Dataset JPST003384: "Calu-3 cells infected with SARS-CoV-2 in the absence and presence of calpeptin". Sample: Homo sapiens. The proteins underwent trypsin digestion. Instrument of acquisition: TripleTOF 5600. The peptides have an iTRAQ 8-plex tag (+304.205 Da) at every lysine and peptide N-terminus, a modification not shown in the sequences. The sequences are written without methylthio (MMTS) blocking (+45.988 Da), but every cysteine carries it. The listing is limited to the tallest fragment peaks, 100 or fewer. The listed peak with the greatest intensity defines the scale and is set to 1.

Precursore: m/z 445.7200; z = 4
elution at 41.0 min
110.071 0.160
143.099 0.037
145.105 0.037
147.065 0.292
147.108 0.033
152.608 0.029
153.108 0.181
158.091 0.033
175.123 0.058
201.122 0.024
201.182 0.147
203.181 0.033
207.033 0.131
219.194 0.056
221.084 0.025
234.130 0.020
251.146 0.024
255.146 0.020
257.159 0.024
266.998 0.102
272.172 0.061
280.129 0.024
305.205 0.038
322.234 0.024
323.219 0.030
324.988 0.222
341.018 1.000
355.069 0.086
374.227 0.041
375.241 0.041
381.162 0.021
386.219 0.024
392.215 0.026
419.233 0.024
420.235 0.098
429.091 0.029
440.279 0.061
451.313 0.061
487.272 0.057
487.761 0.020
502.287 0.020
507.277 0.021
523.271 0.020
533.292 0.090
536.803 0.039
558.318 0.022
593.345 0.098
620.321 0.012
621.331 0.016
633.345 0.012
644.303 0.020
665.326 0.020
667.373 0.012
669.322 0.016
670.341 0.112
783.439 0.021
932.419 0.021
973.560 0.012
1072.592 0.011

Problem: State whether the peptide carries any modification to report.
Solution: No reportable modification.

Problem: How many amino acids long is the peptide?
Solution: Its length is 12 residues.

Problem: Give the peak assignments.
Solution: immonium H = 110.071, y1-NH3 = 158.091, y2-NH3 = 255.146, y2 = 272.172, y3 = 386.219, y6^2 = 392.215, b1 = 420.235, b2 = 507.277, y4 = 533.292, y5 = 670.341, y6 = 783.439, y7 = 932.419

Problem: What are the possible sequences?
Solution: DSNNLCLHFNPR
Probability correct: 99%

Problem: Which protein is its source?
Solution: Galectin-1 (LGALS1, P09382), residues 38 to 49.